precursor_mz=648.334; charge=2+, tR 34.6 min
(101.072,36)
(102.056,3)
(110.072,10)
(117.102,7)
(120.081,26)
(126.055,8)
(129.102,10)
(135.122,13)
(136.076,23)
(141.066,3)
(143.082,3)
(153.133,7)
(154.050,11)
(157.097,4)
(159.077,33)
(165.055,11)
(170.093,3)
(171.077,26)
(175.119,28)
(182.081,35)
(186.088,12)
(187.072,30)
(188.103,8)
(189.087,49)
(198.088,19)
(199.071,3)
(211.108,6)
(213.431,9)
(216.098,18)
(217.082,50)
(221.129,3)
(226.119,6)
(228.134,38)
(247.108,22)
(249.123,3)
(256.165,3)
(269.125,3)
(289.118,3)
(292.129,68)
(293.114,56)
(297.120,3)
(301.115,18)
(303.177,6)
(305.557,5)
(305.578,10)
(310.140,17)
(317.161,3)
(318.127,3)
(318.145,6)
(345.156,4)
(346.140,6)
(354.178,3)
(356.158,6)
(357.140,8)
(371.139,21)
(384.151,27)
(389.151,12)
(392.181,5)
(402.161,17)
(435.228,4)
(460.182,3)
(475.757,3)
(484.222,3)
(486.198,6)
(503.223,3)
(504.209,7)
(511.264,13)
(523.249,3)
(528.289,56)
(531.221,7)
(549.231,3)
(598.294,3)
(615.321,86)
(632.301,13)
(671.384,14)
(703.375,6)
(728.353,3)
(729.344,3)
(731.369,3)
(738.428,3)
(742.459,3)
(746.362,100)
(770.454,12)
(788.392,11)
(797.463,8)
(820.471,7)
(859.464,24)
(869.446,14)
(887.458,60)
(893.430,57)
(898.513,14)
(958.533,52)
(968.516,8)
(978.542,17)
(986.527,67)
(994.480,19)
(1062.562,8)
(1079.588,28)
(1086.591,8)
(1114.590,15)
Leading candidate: SETGTRVGVVQY
Confidence in the match: 99%
Molecular formula: C55H90N16O20; Calculated monoisotopic mass: 1294.6517 Da; Matched intensity: 42%; Backbone bonds with an ion: 9 of 11; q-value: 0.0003; Measured neutral mass: 1294.653 Da; Order taken from the database: S1-E2, G4-T5
Explained peaks: 101.07 (imm Q), 102.06 (imm E), 136.08 (imm Y), 182.08 (y1+), 189.09 (a2+), 199.07 (b2-H2O+), 217.08 (b2+), 256.17 (internal VGV), 292.13 (y2-H2O+), 293.11 (y2-NH3+), 310.14 (y2+), 318.13 (b3+), 357.14 (b4-H2O+), 392.18 (y3-NH3+), 435.23 (b9-H2O++), 632.30 (b6+), 703.38 (a7+), 731.37 (b7+), 788.39 (b8+), 820.47 (y7+), 859.46 (a9+), 869.45 (b9-H2O+), 887.46 (b9+), 958.53 (a10+), 968.52 (b10-H2O+), 978.54 (y9+), 986.53 (b10+), 1062.56 (y10-NH3+), 1079.59 (y10+), 1086.59 (a11+), 1114.59 (b11+)

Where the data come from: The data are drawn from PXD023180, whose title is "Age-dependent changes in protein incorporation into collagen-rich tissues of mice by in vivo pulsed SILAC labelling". The sample was prepared from Mus musculus. Proteins were subjected to digestion with trypsin. Fragmentation by HCD.